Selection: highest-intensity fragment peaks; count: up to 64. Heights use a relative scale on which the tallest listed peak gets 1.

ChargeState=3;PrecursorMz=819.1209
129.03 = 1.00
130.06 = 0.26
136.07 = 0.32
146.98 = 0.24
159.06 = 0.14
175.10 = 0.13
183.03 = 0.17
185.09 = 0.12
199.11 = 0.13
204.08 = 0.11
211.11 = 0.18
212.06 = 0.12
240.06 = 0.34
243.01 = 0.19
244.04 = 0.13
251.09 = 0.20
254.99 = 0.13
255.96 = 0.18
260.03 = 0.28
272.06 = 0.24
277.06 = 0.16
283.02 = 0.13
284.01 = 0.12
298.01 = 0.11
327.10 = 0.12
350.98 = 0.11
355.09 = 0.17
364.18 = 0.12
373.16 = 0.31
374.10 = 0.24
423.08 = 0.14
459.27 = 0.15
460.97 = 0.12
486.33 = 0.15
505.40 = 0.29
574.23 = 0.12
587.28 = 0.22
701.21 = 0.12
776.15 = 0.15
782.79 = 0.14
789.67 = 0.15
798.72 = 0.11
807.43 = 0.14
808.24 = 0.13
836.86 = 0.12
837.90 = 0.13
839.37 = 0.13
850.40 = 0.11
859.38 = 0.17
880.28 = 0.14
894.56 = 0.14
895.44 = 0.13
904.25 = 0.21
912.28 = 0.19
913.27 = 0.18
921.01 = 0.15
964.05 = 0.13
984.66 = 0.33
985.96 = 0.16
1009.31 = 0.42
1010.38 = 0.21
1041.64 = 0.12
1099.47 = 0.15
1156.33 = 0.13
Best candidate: unknown
Neutral mass: 2454.341 Da

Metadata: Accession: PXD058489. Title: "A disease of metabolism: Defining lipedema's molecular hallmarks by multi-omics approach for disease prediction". Organism of origin: Homo sapiens. Sample details: run type: fraction series; material: subcutaneous adipose tissue; fraction: gel slice 1. The protease here was trypsin. Spectrometer: Orbitrap Fusion Lumos. Fragments were measured at unit resolution, so match them within 0.5 m/z.